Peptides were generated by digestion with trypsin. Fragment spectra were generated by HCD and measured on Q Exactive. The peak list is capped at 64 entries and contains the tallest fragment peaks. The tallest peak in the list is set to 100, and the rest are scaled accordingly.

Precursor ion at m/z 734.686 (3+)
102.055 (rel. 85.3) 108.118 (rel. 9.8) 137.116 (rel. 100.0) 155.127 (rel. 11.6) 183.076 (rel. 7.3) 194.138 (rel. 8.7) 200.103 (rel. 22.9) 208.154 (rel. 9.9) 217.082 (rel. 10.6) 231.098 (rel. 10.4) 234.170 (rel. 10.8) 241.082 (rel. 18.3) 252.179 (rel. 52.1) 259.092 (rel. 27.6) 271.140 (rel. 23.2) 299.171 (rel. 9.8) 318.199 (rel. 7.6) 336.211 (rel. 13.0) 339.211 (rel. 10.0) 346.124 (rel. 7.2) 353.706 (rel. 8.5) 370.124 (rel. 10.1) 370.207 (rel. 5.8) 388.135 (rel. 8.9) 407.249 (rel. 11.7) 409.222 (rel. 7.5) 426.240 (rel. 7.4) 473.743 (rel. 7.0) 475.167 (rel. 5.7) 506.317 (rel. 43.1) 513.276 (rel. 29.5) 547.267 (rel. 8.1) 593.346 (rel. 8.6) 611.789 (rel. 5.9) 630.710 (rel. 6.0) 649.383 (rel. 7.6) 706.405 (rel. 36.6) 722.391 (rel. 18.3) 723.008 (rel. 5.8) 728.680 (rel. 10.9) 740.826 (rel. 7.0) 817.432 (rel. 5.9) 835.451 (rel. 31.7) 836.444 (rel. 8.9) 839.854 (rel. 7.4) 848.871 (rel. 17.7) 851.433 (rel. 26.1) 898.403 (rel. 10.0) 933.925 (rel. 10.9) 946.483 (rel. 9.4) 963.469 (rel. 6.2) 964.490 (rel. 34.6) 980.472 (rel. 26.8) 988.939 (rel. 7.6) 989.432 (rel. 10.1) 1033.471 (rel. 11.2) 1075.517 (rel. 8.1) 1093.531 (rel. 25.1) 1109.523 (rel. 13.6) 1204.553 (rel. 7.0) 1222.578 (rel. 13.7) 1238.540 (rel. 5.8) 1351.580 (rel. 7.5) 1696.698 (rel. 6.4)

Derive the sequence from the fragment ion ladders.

For precursor m/z 734.686 and charge 3+: neutral mass 2201.036 Da.

y ions: C-terminus first, starting mass water plus a proton (19.018):
y1 155.127: +136.109 = K(+8.01)
y2 252.179: +97.052 = P
y3 339.211: +87.032 = S
y4 426.240: +87.029 = S
y5 513.276: +87.036 = S
y6 649.383: +136.107 = K(+8.01)
y7 706.405: +57.022 = G
y8 835.451: +129.046 = E
y9 964.490: +129.039 = E
y10 1093.531: +129.041 = E
y11 1222.578: +129.047 = E
Step from the final y ion to the whole peptide (MH+): 979.47 = a gap of unknown composition

b series, read from the N-terminus, beginning at a proton (1.007):
b ion 208.154: +207.147 = a gap of unknown composition
b ion 336.211: +128.057 = Q
b ion 407.249: +71.038 = A
b ion 506.317: +99.068 = V
b ion 593.346: +87.029 = S
b ion 722.391: +129.045 = E
b ion 851.433: +129.042 = E
b ion 980.472: +129.039 = E
b ion 1109.523: +129.051 = E

That gives <gap 207.147>QAVSEEEEEEEGK(+8.01)SSSPK(+8.01); these steps do not settle the rest.

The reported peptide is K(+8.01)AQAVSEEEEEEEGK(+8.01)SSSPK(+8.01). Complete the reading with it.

207.147: K(+8.01)A, 207.146 by calculation
The peptide's calculated mass is 2201.040 Da.

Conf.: confident, 99%
Marked peaks: 102.06 imm(E), 137.12 y1-18, 155.13 y1, 194.14 GK(+8.01) internal, 200.10 AQ internal, 208.15 b2, 217.08 SE internal, 231.10 EE-28 internal, 234.17 y2-18, 241.08 EE-18 internal, 252.18 y2, 259.09 EE internal, 271.14 AQA internal, 299.17 QAV internal, 318.20 b3-18, 336.21 b3, 339.21 y3, 346.12 SEE internal, 353.71 y7(2+), 370.12 EEE-18 internal, 370.21 AQAV internal, 388.14 EEE internal, 407.25 b4, 426.24 y4, 473.74 y9-18(2+), 475.17 SEEE internal, 506.32 b5, 513.28 y5, 547.27 y10(2+), 593.35 b6, 611.79 y11(2+), 649.38 y6, 706.41 y7, 722.39 b7, 728.68 parent-18(3+), 740.83 y13(2+), 817.43 y8-18, 835.45 y8, 848.87 y15(2+), 851.43 b8, 898.40 y16(2+), 933.93 y17(2+), 946.48 y9-18, 964.49 y9, 980.47 b9, 988.94 y18-18(2+), 989.43 y18-17(2+), 1033.47 y19(2+), 1075.52 y10-18, 1093.53 y10, 1109.52 b10, 1204.55 y11-18, 1222.58 y11